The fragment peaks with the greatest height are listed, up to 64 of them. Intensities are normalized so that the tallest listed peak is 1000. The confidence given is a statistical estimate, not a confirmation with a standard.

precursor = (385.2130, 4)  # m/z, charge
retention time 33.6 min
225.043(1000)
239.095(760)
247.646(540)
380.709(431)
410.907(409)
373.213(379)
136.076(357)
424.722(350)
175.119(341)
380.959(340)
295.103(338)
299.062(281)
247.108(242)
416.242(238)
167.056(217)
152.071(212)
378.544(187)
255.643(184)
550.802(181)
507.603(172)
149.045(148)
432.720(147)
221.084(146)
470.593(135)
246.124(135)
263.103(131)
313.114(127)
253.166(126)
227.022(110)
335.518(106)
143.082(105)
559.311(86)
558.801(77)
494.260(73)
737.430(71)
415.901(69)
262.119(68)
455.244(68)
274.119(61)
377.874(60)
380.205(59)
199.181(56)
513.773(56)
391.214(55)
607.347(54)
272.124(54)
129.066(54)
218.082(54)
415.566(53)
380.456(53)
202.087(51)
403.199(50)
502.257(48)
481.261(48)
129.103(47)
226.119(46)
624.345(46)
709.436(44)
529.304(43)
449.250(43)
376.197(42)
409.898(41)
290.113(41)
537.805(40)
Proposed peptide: unknown

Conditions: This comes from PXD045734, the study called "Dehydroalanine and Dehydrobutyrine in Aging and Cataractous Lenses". Organism: Homo sapiens. Lens regions homogenized and split into water-soluble, urea-soluble and urea-insoluble fractions; reduced, alkylated, trypsin-digested, STAGE-tip cleaned; nanoLC C18 90-min gradient, Q Exactive Plus, data-dependent HCD MS/MS. Sample conditions: material: lens fiber cells; extract: urea-insoluble fraction; lens region: inner nucleus. For digestion, trypsin was used. Fragment ions were generated by HCD.